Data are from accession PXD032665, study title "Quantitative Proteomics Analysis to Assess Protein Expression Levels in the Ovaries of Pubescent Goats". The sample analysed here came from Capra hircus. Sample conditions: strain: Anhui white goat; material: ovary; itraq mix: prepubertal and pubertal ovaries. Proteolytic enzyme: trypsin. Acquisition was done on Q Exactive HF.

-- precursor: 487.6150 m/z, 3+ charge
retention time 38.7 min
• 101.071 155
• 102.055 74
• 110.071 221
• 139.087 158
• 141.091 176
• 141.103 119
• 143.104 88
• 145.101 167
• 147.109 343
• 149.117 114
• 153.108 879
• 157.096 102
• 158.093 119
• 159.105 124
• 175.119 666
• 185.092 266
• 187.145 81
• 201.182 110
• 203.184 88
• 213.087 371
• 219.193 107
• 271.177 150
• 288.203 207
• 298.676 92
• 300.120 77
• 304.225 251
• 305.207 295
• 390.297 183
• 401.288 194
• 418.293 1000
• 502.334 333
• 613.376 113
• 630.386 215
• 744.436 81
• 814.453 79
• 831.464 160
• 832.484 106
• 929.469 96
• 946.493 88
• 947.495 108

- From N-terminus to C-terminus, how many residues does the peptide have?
  It contains 10 residues.

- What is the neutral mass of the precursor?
  The m/z less the proton mass (1.00728), all multiplied by 3, is 1459.823 Da.

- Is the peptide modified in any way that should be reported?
  Reportable modification: yes; an iTRAQ 8-plex tag on the N-terminus.

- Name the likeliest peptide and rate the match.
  {"[iTRAQ8plex]-LPDSNQTLLR": "secure, 99%"}

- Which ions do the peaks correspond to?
  101.071: Q immonium
158.093: y1-NH3
175.119: y1
185.092: int. PD-CO
213.087: int. PD
271.177: y2-NH3
288.203: y2
300.120: int. PDS
390.297: a1
401.288: y3
418.293: b1
502.334: y4
613.376: y5-NH3
630.386: b3
744.436: y6
814.453: y7-NH3
831.464: b5
929.469: y8-NH3
946.493: y8

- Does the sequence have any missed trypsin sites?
  No, none.